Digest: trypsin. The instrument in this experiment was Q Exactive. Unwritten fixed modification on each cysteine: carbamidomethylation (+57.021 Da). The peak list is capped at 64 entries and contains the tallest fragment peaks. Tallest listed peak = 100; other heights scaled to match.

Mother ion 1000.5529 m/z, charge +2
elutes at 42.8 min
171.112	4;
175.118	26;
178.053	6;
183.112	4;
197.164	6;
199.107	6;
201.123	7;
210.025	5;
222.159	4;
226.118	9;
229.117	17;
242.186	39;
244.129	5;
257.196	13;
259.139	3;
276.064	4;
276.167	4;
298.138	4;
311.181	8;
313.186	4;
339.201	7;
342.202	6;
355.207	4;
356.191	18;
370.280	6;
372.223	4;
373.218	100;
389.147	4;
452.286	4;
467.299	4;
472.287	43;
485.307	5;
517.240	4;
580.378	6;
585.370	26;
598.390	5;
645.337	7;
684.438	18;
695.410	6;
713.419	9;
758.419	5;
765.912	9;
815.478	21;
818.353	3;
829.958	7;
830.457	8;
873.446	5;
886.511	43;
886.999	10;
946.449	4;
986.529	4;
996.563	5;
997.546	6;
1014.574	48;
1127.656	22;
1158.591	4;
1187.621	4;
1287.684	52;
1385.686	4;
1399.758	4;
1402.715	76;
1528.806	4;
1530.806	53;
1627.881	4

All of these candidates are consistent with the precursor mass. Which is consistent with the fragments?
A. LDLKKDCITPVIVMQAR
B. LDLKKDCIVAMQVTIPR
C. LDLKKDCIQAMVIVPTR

C, that is, LDLKKDCIQAMVIVPTR. Looking at matched b and y ions, we get 15 for A, 16 for B and 23 for C.

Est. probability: 99%
Fragment ions:
171.112	internal PT-CO
175.118	y1
199.107	internal PT
201.123	a2
229.117	b2
242.186	internal LK
244.129	internal KD
257.196	internal KK
259.139	y2-NH3
276.064	internal DC
276.167	y2
313.186	internal IQA
342.202	b3
355.207	y3-H2O
356.191	y3-NH3
370.280	internal LKK
372.223	internal KKD
373.218	y3
389.147	internal DCI
452.286	b4-H2O
472.287	y4
485.307	internal DLKK
517.240	internal KDCI
580.378	b5-H2O
585.370	y5
598.390	b5
684.438	y6
695.410	b6-H2O
713.419	b6
765.912	y13 2+
815.478	y7
829.958	y14 2+
830.457	y14 2+ M+1
873.446	b7
886.511	y8
986.529	b8
996.563	y9-H2O
997.546	y9-NH3
1014.574	y9
1127.656	y10
1287.684	y11
1385.686	y12-NH3
1402.715	y12
1528.806	b13
1530.806	y13
1627.881	b14